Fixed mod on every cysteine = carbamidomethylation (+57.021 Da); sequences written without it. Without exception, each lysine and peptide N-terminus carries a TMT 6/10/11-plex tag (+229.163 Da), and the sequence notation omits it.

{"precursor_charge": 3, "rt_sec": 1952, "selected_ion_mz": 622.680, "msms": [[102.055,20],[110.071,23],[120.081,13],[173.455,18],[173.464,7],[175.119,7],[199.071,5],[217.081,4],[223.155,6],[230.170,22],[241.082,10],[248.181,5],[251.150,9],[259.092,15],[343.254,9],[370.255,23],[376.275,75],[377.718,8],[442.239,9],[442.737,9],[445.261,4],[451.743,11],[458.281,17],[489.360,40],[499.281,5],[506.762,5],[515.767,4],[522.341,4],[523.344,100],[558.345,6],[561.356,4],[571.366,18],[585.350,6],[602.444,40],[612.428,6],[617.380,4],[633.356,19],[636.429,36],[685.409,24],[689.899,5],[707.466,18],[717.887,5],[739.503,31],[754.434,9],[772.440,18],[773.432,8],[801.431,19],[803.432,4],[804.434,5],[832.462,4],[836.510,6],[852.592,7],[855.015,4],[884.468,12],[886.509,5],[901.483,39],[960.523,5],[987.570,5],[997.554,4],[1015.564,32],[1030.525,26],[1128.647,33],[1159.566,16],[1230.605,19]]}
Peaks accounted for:
376.275  y_1 +K
523.344  y_2 +F
636.429  y_3 +L
707.466  y_4 +A
836.510  y_5 +E
343.254  b_1 +I
458.281  b_2 +N[Deamidated]
571.366  b_3 +L
685.409  b_4 +N
772.440  b_5 +S
901.483  b_6 +E
1030.525  b_7 +E
1159.566  b_8 +E
1230.605  b_9 +A
754.434  b_5-H2O
199.071  internal-SE-H2O
217.081  internal-SE
241.082  internal-EE-H2O
259.092  internal-EE
102.055  imm E
120.081  imm F
230.170  cleaved tag
Best hit: IN[Deamidated]LNSEEEALFK
Match probability: 99%
Also possible: nothing close
Molecular formula: C78[13C]8H138N16[15N]2O27
Calculated monoisotopic mass: 1865.0188 Da
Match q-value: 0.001

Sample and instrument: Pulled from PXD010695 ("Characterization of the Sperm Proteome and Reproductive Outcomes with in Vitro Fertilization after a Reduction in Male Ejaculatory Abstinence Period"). The biological source of the sample is Homo sapiens. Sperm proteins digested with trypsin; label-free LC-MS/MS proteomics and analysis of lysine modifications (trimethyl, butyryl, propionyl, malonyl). Enzymatic digestion was performed using trypsin. Instrument: Orbitrap Fusion; fragmentation: HCD.